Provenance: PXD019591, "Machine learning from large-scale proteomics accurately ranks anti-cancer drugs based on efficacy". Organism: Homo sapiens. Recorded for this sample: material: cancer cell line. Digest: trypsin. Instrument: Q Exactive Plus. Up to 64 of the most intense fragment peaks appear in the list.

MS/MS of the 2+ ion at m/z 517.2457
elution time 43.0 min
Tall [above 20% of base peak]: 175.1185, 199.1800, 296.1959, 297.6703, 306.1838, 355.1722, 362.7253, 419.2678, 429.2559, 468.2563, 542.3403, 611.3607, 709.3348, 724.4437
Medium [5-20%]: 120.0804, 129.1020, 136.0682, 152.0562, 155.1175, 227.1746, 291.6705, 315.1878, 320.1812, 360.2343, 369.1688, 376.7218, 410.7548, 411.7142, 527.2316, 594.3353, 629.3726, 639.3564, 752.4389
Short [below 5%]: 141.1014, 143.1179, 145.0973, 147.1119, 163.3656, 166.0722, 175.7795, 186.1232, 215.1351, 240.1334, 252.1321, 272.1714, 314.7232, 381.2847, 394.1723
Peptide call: LLS[Phospho]IS[Phospho]GKR - 99%
PTMs: phosphorylation on S3 and phosphorylation on S5; Precursor mass error: -0.2 ppm; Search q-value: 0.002; Protein: Nucleophosmin (NPM1, P06748); Location: 135-142; Observed mass: 1032.477 Da; Residues the ladder does not order: G6-K7
Peaks accounted for:
y1: 175.1185
a2: 199.1800
b2: 227.1746
b3-H3PO4: 296.1959
y6-H3PO4²⁺: 355.1722
y3: 360.2343
b3: 394.1723
y7-H3PO4²⁺: 411.7142
y4-H3PO4: 429.2559
prec-H3PO4²⁺: 468.2563
y4: 527.2316
y5-H3PO4: 542.3403
y6-H3PO4: 709.3348